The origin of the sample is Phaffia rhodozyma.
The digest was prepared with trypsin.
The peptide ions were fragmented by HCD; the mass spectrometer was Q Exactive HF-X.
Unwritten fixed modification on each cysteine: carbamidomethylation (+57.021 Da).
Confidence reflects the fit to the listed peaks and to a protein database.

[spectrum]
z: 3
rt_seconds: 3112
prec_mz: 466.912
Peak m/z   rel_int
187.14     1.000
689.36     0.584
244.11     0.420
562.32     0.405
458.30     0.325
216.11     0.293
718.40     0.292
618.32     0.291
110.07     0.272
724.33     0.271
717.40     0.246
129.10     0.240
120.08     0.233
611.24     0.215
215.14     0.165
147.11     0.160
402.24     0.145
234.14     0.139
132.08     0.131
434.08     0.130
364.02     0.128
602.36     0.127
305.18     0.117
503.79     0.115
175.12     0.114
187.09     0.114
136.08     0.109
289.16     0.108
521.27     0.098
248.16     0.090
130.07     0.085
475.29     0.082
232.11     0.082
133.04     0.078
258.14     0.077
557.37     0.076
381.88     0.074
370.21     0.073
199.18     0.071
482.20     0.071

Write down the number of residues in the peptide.
Residues: 14.

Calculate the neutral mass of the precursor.
1397.714 Da, the result of (m/z minus 1.00728) times 3.

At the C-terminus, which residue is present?
K, lysine.

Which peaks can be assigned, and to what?
110.07 imm H; 129.10 y1-H2O; 147.11 y1; 234.14 y2; 258.14 internal-ISG; 305.18 y3; 475.29 y5; 482.20 b5; 562.32 y6; 611.24 b6; 724.33 b7

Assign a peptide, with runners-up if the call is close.
#1 TDGHAELISGLASK (almost certain, 99%)

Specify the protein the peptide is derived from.
tRNA (adenine(58)-N(1))-methyltransferase catalytic subunit TRM61 (A0A0F7SKV5), residues 476 to 489.

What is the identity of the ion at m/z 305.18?
The m/z 305.18 peak is y3, meaning the last 3 residues (ASK), charge 1+.

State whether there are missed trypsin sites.
Missed sites: 0.